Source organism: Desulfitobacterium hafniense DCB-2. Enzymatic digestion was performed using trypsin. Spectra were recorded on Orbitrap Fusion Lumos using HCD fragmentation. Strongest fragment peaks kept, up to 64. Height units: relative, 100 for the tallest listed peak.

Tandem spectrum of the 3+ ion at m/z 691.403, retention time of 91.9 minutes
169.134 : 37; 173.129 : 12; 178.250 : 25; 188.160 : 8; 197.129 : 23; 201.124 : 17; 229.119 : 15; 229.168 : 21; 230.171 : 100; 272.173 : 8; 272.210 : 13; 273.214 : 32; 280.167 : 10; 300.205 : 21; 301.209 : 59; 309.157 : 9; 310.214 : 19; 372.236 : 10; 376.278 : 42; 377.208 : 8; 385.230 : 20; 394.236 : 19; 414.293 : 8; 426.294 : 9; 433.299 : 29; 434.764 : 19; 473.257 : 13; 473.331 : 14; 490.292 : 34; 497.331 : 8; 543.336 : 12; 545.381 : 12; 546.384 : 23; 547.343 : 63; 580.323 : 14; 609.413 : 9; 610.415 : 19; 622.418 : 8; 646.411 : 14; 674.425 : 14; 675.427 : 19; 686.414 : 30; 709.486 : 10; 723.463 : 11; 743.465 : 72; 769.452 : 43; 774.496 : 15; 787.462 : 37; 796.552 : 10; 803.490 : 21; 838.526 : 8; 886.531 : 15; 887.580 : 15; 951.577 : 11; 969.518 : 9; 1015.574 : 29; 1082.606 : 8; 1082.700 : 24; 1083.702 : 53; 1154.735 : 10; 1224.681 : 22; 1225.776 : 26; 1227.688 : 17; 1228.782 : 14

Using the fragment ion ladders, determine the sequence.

In neutral form, the 3+ precursor at m/z 691.403 has a mass of 2071.187 Da.

From a start of water plus a proton (19.018), the y ions read from the C-terminal end:
y1 376.278: +357.260 = K(+229.16)
y2 433.299: +57.021 = G
y3 547.343: +114.044 = N
y4 646.411: +99.068 = V
y5 743.465: +97.054 = P
Last y -> MH+ (whole peptide): 1328.73 = residues left unassigned

Beginning at a proton (1.007), read the b ions from the N-terminus:
b1 377.208: +376.201 = M(+15.99) with the terminal +229.16
b2 490.292: +113.084 = L/I
b4 686.414: +196.122 = perhaps P + V (order unknown)
b5 787.462: +101.048 = T
b6 886.531: +99.069 = V
b7 1015.574: +129.043 = E

b 1015.574 plus y 743.465 differs from the neutral mass plus two protons by 314.16 = residues left unassigned

Together the steps give (+229.16)-M(+15.99)L<196.122>TVE<314.16>PVNGK(+229.16), with each open stretch written as its mass. Any L could be I.

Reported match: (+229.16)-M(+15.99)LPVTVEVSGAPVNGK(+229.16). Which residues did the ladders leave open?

196.122 Da is PV, whose residues add up to 196.121.
314.16 Da is VSGA, whose residues add up to 314.159.
Peptide mass: 2071.175 Da (calculated).

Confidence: 99%
What each peak is: cleaved tag at 230.171 | int. LPV at 310.214 | y5²⁺ at 372.236 | y1 at 376.278 | b1 at 377.208 | b2-CH4SO at 426.294 | y2 at 433.299 | b2 at 490.292 | y3 at 547.343 | b4-CH4SO at 622.418 | y4 at 646.411 | b4 at 686.414 | b5-CH4SO at 723.463 | y5 at 743.465 | b5-H2O at 769.452 | b5 at 787.462 | b6 at 886.531 | b7-CH4SO at 951.577 | b7 at 1015.574